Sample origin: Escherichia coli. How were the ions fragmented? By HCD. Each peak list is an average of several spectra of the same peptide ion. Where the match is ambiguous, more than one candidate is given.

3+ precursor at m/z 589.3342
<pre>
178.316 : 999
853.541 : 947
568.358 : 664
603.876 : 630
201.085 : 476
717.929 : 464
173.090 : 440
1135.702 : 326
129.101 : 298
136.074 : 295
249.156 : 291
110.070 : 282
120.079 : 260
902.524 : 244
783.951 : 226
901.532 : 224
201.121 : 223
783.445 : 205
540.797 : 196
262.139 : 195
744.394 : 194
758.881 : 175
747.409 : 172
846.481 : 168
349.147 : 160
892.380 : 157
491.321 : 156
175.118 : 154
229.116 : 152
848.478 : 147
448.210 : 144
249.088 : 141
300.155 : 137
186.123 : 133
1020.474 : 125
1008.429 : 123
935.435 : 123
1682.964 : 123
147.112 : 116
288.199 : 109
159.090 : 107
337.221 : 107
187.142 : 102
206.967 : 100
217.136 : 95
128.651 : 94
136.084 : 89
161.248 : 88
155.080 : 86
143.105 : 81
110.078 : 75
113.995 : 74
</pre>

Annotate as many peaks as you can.
y7 853.541, y10²⁺ 568.358, y11²⁺ 603.876, b2 201.085, y13²⁺ 717.929, a2 173.090, y10 1135.702, y14²⁺ M+1 783.951, y14²⁺ 783.445, y8²⁺ 491.321, y1 175.118, int(N(+0.98)IA) 300.155, y2 288.199

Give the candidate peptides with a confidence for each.
AEMN(+0.98)IAPGKPLELLLR
Probability correct: 0.99

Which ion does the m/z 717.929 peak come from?
The peak at m/z 717.929 is assigned to y13²⁺, which represents the last 13 residues (NIAPGKPLELLLR), charge 2+.